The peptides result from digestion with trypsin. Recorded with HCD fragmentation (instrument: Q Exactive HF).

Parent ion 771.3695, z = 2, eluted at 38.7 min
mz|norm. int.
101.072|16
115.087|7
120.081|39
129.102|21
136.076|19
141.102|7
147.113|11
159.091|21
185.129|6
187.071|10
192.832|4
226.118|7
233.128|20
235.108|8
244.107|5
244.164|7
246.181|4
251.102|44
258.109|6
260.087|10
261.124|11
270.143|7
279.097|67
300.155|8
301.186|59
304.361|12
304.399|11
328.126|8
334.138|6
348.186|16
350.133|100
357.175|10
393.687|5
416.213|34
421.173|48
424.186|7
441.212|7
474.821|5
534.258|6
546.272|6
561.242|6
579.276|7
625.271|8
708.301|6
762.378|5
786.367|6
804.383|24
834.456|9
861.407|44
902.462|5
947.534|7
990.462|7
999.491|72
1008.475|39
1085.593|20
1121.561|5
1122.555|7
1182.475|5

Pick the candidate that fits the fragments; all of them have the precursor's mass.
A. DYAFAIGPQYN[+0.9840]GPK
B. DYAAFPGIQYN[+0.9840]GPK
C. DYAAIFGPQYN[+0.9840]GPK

Answer C: DYAAIFGPQYN[+0.9840]GPK.

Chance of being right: 99%
Ion assignments: 101.07 [immonium Q] | 120.08 [immonium F] | 129.10 [y1-18] | 136.08 [immonium Y] | 147.11 [y1] | 185.13 [internal AI] | 226.12 [internal PQ] | 235.11 [internal YA] | 244.16 [y2] | 251.10 [a2] | 279.10 [b2] | 301.19 [y3] | 350.13 [b3] | 416.21 [y4] | 421.17 [b4] | 534.26 [b5] | 579.28 [y5] | 804.38 [y7] | 861.41 [y8] | 1008.48 [y9] | 1121.56 [y10] | 1122.56 [y10 isotope]